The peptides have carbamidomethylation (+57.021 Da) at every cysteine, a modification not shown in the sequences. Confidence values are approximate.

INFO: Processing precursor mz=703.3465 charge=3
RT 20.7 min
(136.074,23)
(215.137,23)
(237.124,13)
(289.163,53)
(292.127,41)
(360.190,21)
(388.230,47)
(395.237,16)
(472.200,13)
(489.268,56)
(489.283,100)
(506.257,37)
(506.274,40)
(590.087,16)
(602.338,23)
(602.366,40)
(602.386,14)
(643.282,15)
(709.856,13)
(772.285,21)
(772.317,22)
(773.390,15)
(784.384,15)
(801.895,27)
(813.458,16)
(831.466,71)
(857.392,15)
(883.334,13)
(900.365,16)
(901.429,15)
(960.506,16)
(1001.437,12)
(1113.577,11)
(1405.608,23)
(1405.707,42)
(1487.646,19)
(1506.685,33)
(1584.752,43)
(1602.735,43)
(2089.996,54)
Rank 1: ITYQPSTGEGNEQTITVGGR, 99%
Precursor mass error: -0.2 ppm | Matched intensity: 62% | Cleavages seen: 10 of 19 | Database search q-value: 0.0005 | Neutral mass: 2107.018 Da
Peak identities: 136.074 -> immonium Y, 215.137 -> b2, 289.163 -> y3, 292.127 -> int(YQ), 360.190 -> b3-H2O, 388.230 -> y4, 489.283 -> y5, 506.257 -> b4, 602.366 -> y6, 709.856 -> y14^2, 773.390 -> b7-H2O, 801.895 -> y16^2, 813.458 -> y8-H2O, 831.466 -> y8, 857.392 -> y17-NH3^2, 960.506 -> y9, 1113.577 -> y11-H2O, 1405.608 -> b13, 1506.685 -> b14, 1584.752 -> y16-H2O, 1602.735 -> b15-NH3

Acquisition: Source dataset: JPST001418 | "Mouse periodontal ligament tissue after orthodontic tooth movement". Sample: Mus musculus. Experimental condition: strain: C57BL/6J; material: periodontal ligament, mesial side (compression); treatment: none (contralateral control molar); time: 14 days. The proteins had been digested by trypsin. The mass spectrometer used for acquisition was TripleTOF 5600.